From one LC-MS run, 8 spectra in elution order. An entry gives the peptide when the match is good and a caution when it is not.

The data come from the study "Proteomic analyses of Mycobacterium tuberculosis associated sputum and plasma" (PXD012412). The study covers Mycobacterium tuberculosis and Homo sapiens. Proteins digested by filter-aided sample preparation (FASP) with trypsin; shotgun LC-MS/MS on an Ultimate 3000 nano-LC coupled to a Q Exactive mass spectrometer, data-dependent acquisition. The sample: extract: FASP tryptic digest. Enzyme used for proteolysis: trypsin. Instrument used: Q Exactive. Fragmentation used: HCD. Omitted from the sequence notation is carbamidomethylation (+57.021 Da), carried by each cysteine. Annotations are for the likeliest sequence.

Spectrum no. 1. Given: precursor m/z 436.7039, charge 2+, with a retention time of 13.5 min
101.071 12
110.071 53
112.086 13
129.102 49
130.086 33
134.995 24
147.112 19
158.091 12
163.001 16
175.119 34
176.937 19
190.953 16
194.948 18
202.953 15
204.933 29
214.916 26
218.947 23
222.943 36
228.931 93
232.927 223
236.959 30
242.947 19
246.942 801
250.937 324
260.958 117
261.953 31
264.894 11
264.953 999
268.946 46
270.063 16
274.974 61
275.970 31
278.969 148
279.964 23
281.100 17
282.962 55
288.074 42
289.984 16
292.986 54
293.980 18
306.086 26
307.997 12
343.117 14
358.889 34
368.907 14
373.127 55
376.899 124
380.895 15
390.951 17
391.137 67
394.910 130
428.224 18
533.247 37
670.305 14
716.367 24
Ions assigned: y1 +R = 175.119 | y4 +TCP = 533.247 | y5 +H = 670.305 | y1-NH3 = 158.091 | immonium H = 110.071 | immonium R-NH3 = 112.086
Call: TTHTCPR
Estimated confidence: tentative

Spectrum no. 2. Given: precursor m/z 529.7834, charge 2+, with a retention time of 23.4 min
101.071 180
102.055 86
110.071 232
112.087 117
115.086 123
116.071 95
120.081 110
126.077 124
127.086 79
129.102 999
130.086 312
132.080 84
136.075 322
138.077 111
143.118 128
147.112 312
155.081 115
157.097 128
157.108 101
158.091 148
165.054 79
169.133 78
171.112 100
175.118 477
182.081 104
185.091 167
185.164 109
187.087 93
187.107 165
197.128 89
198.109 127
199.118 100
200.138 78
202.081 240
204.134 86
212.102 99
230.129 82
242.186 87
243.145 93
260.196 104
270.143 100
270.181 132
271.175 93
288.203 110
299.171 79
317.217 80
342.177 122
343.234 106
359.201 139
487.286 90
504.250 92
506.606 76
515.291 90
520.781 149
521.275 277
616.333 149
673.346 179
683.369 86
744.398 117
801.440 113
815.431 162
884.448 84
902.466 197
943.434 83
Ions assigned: y1 +K = 147.112 | y3 +PV = 343.234 | y5 +GS = 487.286 | y7 +AD = 673.346 | y8 +K = 801.440 | y1-H2O = 129.102 | y1-NH3 = 130.086 | a2 = 230.129 | precursor-H2O++ = 520.781 | precursor-NH3++ = 521.275
Call: AWKADGSPVK
Estimated confidence: good
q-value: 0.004

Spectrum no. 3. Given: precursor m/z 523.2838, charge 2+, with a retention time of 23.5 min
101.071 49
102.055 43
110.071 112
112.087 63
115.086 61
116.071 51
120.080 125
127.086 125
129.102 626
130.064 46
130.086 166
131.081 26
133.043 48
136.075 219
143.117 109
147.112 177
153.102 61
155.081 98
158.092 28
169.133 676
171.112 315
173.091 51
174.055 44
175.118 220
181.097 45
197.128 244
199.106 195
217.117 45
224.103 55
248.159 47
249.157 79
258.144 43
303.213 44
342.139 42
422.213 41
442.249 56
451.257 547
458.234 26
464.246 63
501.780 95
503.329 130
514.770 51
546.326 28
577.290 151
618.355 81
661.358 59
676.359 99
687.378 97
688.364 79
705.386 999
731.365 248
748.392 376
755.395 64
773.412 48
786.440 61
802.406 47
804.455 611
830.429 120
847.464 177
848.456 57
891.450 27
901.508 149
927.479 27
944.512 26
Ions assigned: y1 +K = 147.112 | y2 +T = 248.159 | y4 +RV = 503.329 | y5 +D = 618.355 | y6 +S = 705.386 | y7 +V = 804.455 | y8 +P = 901.508 | y8++ = 451.257 | y1-H2O = 129.102 | y1-NH3 = 130.086 | y6-H2O = 687.378 | y6-NH3 = 688.364 | y7-H2O = 786.440 | y8-H2O++ = 442.249 | b2-H2O = 224.103 | precursor-NH3++ = 514.770 | internal-VSDR = 458.234 | immonium R-NH3 = 112.087
Call: (+43.01)-TPVSDRVTK
Estimated confidence: good
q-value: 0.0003
Protein: Albumin (ALB, P02768)
Location: 491-499

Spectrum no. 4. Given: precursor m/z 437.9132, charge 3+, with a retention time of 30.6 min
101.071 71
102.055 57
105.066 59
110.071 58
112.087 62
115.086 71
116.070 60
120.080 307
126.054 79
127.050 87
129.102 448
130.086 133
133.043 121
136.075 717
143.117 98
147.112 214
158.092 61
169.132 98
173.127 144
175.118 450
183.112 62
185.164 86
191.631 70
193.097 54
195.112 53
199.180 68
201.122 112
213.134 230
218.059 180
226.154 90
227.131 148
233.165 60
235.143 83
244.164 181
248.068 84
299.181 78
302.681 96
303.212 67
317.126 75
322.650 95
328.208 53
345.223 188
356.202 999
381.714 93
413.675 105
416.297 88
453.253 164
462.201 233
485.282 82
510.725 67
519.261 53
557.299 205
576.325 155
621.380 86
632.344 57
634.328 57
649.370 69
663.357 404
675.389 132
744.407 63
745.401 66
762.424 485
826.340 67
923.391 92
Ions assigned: y1 +R = 175.118 | y2 +K = 303.212 | y3 +I = 416.297 | y4 +C = 576.325 | y5 +S = 663.357 | y6 +V = 762.424 | y6++ = 381.714 | b2 +(+43.01)-VR = 299.181 | b3 +G = 356.202 | b4 +P = 453.253 | b4++ = 227.131 | b6 +PV = 649.370 | y1-NH3 = 158.092 | y6-H2O = 744.407 | y6-NH3 = 745.401 | b6-NH3 = 632.344 | a1 = 115.086 | a3 = 328.208 | a6 = 621.380 | immonium R-NH3 = 112.087 | immonium C(cam) = 133.043
Call: (+43.01)-VRGPPVSCIKR
Estimated confidence: good
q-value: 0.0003
Protein: Lactotransferrin (LTF, P02788)
Location: 48-58

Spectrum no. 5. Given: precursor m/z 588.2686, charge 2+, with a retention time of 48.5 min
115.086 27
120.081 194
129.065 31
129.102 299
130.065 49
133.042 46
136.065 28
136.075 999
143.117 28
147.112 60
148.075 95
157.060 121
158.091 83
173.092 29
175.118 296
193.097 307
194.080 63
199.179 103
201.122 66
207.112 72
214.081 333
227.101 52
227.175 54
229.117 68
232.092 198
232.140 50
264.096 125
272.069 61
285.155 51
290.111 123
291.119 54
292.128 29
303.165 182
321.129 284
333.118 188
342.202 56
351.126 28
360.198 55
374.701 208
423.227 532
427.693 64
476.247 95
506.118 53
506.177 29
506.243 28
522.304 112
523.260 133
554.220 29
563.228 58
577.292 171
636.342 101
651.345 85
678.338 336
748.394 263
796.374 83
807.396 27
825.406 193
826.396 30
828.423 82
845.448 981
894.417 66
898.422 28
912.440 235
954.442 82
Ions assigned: y1 +R = 175.118 | y4 +TAE = 476.247 | y5 +T = 577.292 | y6 +T = 678.338 | y7 +F = 825.406 | y8 +S = 912.440 | b2 +(+43.01)-GY = 264.096 | b3 +S = 351.126 | y1-NH3 = 158.091 | y7-H2O = 807.396 | b3-H2O = 333.118 | immonium F = 120.081 | immonium Y = 136.075
Call: (+43.01)-GYSFTTTAER
Estimated confidence: fair

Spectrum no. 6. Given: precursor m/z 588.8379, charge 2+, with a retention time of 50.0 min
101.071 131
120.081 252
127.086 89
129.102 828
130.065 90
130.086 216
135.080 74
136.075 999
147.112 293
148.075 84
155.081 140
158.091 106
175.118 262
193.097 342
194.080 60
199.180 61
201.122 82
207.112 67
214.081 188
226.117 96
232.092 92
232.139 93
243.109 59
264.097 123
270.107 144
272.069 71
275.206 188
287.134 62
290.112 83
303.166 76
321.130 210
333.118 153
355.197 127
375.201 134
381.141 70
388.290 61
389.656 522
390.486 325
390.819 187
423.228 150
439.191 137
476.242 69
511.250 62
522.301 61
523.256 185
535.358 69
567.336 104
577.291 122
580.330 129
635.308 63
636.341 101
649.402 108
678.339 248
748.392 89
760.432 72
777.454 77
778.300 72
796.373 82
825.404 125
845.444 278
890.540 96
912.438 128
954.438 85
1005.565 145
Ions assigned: y1 +K = 147.112 | y2 +K = 275.206 | y3 +L = 388.290 | y4 +F = 535.358 | y5 +N = 649.402 | y6 +Q = 777.454 | y7 +L = 890.540 | y8 +D = 1005.565 | b2 +(+43.01)-KD = 287.134 | y1-H2O = 129.102 | y1-NH3 = 130.086 | y6-NH3 = 760.432 | b2-NH3 = 270.107 | b4-NH3 = 511.250 | precursor-NH3++ = 580.330 | immonium Q = 101.071 | immonium F = 120.081
Call: (+43.01)-KDLQNFLKK
Estimated confidence: good
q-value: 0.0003
Protein: Protein S100-A9 (S100A9, P06702)
Location: 43-51

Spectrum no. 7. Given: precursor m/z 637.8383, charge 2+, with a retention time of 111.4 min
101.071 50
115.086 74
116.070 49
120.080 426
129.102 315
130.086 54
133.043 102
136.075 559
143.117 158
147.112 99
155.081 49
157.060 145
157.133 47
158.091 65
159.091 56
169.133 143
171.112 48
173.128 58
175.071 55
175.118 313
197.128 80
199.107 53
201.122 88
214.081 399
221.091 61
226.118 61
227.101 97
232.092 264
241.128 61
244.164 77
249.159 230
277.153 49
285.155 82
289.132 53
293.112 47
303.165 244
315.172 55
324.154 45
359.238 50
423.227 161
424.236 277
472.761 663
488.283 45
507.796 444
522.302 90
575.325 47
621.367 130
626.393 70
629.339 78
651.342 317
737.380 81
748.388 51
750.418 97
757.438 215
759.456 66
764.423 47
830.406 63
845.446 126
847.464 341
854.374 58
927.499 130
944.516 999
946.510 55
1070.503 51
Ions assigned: y4 = 522.302 | y5 +V = 621.367 | y6 +E = 750.418 | y7 +P = 847.464 | y7++ = 424.236 | y8 +P = 944.516 | y8++ = 472.761 | b2 +SS = 175.071 | b3 +G = 232.092 | b2-H2O = 157.060 | b3-H2O = 214.081 | internal-VP-CO = 169.133 | internal-VP = 197.128 | internal-PE-CO = 199.107 | internal-PE = 227.101 | internal-PPE = 324.154 | immonium F = 120.080
Call: SSGVPPEVFTRV
Estimated confidence: firm
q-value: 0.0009
Protein: Cathepsin G (CTSG, P08311)
Location: 220-231

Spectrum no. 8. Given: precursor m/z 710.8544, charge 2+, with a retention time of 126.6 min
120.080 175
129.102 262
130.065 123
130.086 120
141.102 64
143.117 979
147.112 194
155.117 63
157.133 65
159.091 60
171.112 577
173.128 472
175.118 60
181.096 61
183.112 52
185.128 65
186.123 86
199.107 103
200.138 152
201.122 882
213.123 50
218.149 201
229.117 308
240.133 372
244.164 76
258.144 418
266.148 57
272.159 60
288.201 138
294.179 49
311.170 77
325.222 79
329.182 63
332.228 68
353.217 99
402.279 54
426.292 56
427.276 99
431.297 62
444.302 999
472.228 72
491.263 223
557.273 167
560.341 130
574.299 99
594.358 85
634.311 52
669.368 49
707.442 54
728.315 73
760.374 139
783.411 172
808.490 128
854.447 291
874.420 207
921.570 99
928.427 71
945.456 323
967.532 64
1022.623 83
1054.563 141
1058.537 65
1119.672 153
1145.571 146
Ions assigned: y1 +K = 147.112 | b2 +AV = 171.112 | b11 = 1145.571 | y1-H2O = 129.102 | y1-NH3 = 130.086 | y2-H2O = 258.144 | y3-H2O = 329.182 | b3-H2O = 266.148 | a2 = 143.117 | immonium F = 120.080
Call: AVP(+15.99)TDEARAFAEK
Estimated confidence: speculative
Next best: AVSAGSARTSPSSDK - speculative
More than one sequence is compatible with the scan.